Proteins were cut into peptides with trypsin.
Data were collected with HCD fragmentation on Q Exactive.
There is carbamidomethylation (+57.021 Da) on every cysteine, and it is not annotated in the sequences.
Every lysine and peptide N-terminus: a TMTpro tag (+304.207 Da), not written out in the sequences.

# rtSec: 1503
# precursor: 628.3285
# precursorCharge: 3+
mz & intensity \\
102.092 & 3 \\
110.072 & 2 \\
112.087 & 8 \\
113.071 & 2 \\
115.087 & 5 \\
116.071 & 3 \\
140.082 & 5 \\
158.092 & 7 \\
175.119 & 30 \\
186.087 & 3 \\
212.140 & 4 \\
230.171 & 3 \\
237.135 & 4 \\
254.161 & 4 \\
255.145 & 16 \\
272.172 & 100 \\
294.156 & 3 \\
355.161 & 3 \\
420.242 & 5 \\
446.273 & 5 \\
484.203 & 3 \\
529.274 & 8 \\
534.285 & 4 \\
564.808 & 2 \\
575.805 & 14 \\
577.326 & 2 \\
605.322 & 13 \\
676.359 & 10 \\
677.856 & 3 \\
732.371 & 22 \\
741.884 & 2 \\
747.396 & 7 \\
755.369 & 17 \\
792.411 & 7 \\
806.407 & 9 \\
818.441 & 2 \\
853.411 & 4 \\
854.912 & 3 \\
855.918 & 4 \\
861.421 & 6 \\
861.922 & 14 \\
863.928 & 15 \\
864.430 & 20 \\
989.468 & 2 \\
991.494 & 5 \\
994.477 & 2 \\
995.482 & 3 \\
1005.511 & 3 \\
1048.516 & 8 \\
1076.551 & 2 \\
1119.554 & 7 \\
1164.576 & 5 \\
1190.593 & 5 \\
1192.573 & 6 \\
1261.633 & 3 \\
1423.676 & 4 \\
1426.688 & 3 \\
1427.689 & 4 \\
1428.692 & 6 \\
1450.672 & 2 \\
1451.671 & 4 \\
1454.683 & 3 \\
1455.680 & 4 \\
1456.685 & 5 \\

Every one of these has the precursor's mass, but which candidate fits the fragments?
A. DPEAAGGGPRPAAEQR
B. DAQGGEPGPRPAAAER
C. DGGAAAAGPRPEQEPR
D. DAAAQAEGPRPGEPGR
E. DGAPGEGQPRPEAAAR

Chosen: C (DGGAAAAGPRPEQEPR). Compare the matched b and y ions: 3 for A, 5 for B, 14 for C, 3 for D and 3 for E.

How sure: almost certain, 99%
Fragment assignments: {"Imm-R-NH3": 112.087, "y1-NH3": 158.092, "y1": 175.119, "int GGA": 186.087, "y2-H2O": 254.161, "y2-NH3": 255.145, "y2": 272.172, "int PEQ": 355.161, "b1": 420.242, "int PEQE": 484.203, "y4": 529.274, "b3": 534.285, "b10 2+": 564.808, "a4": 577.326, "b4": 605.322, "b5": 676.359, "b12 2+": 677.856, "y15 2+": 732.371, "b13 2+": 741.884, "b6": 747.396, "y6": 755.369, "b14 2+": 806.407, "y8-NH3": 991.494, "y9-NH3": 1048.516, "y10-NH3": 1119.554, "y11-NH3": 1190.593, "y12-NH3": 1261.633}